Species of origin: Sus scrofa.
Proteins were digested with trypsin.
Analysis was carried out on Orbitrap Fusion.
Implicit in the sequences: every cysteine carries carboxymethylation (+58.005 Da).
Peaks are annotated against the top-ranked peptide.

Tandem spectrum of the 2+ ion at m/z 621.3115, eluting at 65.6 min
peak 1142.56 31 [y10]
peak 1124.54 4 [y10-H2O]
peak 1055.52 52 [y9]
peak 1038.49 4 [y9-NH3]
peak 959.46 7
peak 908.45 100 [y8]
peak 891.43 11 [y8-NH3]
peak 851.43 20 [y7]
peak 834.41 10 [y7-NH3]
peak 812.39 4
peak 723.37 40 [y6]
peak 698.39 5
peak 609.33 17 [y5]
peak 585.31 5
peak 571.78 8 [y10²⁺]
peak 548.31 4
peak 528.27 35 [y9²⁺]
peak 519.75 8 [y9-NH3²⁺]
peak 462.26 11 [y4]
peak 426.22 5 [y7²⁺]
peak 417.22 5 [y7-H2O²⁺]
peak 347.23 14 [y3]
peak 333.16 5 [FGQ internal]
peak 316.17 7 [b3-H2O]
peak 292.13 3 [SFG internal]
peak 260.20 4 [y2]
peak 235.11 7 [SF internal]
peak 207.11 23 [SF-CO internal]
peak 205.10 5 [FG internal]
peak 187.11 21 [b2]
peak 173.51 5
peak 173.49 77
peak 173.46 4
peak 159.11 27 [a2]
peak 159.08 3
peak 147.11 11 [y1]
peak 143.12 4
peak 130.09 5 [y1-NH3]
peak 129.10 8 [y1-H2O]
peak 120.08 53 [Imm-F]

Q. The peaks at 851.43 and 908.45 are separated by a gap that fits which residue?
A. It works out to 57.02, which fits glycine (G) (residue mass 57.02).

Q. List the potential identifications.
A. VSFGQNFDSLK [99%]

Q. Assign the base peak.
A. The peak at m/z 908.45 is assigned to y8, which represents the last 8 residues (GQNFDSLK), charge 1+.

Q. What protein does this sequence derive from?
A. Collagen alpha-5(VI) chain (COL6A5, A0A8D1H7U8), residues 591 to 601; it is shared, with other genes numbering 12.

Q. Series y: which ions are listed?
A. y1, y2, y3, y4, y5, y6, y7, y8, y9 and y10.

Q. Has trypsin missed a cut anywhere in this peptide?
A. No missed sites.